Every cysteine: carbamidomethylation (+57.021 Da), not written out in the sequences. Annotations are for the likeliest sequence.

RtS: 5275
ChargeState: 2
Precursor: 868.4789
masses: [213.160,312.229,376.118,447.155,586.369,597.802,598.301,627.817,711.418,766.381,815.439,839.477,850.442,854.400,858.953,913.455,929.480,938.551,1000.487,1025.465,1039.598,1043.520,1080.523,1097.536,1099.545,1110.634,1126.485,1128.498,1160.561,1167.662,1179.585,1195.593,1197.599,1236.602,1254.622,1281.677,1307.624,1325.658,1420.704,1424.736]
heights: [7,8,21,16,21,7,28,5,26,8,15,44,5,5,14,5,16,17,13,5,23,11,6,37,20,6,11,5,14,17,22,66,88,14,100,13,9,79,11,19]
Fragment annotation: [(586.369, "y6"), (815.439, "y9"), (929.480, "y10"), (1043.520, "y11"), (1197.599, "y13"), (1254.622, "y14"), (627.817, "y14^2+"), (1325.658, "y15"), (1424.736, "y16"), (213.160, "b2"), (312.229, "b3"), (1179.585, "y13-H2O"), (1236.602, "y14-H2O")]
Peptide call: VLVVAGPGNNGGDGLVAAR
Est. probability: 0.99
Alternatives: n/a
Mods: none
Error: +3.2 ppm
Bonds covered: 9 of 18
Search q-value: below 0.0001

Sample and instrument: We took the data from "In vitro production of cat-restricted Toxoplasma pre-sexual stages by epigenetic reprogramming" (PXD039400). The study covers Homo sapiens and Toxoplasma gondii RH. Recorded for this sample: strain: RH AP2XII-1 mAID / AP2XI-2 mAID; material: infected human foreskin fibroblast cells; genotype: AP2XII-1 and AP2XI-2 conditional double knockdown (auxin-inducible degron); treatment: indole-3-acetic acid (AP2 depletion); time: 48 h; medium: DMEM with 10% fetal bovine serum. The peptides come from proteins digested with trypsin. Source instrument: Q Exactive HF.